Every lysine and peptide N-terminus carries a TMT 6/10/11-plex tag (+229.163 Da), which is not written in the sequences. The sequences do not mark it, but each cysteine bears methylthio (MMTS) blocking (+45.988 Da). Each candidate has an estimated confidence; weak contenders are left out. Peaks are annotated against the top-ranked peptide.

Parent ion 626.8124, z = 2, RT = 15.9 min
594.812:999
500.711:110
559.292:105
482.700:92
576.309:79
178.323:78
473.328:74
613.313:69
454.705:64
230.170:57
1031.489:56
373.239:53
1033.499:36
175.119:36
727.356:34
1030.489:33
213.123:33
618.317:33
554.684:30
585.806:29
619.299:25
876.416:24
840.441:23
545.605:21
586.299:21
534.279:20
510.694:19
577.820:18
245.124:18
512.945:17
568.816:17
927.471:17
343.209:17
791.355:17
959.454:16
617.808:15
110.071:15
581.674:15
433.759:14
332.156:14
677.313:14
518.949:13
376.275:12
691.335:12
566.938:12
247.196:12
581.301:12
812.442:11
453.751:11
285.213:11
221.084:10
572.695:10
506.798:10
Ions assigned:
175.119	y1
230.170	cleaved tag
245.124	y2-NH3
332.156	y3-NH3
576.309	y5
594.812	p-CH4SO 2+
613.313	b4-CH4SO
617.808	p-H2O 2+
677.313	b4
691.335	y6
727.356	b5-CH4SO
791.355	b5
840.441	b6-CH4SO
876.416	y8
927.471	b7-CH4SO
Possible identities: {"M(ox)NADNLSSR": "90%"}
Elemental formula: C46[13C]4H86N15[15N]O19S
Mass error: +1.8 ppm
Share of listed intensity explained: 55%
Bond coverage: 5 of 8
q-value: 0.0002
Observed mass: 1251.610 Da
Residues whose order the peaks leave open: N2-A3, L6-S8

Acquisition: The sample is from Mus musculus. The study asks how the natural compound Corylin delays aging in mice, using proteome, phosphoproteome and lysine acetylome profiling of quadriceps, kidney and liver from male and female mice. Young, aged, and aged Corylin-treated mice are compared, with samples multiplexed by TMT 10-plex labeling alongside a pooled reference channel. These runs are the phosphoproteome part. Sample details: strain: C57BL/6J; material: quadriceps muscle; extract: TiO2 phosphopeptide enrichment (acetyl-lysine flow-through); sex: male; mixed groups: young, aged, aged + Corylin, pooled reference. Enzymatic digestion was performed using trypsin. Acquisition instrument: Orbitrap Fusion Lumos.